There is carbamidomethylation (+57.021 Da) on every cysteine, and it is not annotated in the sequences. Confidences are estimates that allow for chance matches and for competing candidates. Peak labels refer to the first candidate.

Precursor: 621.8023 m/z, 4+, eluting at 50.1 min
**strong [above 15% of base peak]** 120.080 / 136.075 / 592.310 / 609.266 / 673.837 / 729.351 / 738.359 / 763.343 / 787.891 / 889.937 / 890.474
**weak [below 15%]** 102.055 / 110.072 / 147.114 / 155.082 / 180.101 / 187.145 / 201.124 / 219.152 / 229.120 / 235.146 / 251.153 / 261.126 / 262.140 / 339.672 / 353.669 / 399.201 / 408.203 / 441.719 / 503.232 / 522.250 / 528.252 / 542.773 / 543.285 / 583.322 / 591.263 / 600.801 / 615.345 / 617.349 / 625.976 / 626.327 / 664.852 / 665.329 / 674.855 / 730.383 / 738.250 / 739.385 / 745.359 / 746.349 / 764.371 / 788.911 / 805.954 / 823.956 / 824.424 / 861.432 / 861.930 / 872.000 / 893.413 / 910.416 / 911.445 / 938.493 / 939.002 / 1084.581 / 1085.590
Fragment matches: 147.114 y1 +K | 262.140 y2 +D | 399.201 y3 +H | 542.773 y9++ | 592.310 y10++ +V | 673.837 y11++ +Y | 738.359 y12++ +E | 787.891 y13++ +V | 861.432 y14++ +F | 889.937 y15++ +G | 625.976 y16+++ +P | 261.126 b2 +LM(+15.99) | 609.266 b5 +FNS | 763.343 b7 +PG | 910.416 b8 +F | 665.329 y11-NH3++ | 729.351 y12-H2O++ | 591.263 b5-H2O | 155.082 int(PG) | 201.124 int(VE-CO) | 229.120 int(VE) | 102.055 immonium E | 110.072 immonium H | 120.080 immonium F | 136.075 immonium Y | 861.930 y14++ isotope
Match: LM(+15.99)FNSPGFVEYVVDRSVEHDK
Certainty: 99%
Runners-up: none
Molecular formula: C111H166N28O35S
Mass error: +0.4 ppm
Bond coverage: 12 of 20
Source protein: 26S proteasome non-ATPase regulatory subunit 5 (PSMD5, Q16401)
Taxon: Homo sapiens
Precursor neutral mass: 2483.180 Da
Order not fixed by the main ion series: L1-M2, F3-S5, V13-E18

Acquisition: The sample was prepared from Homo sapiens. Protease used: trypsin. MS/MS fragmentation: HCD.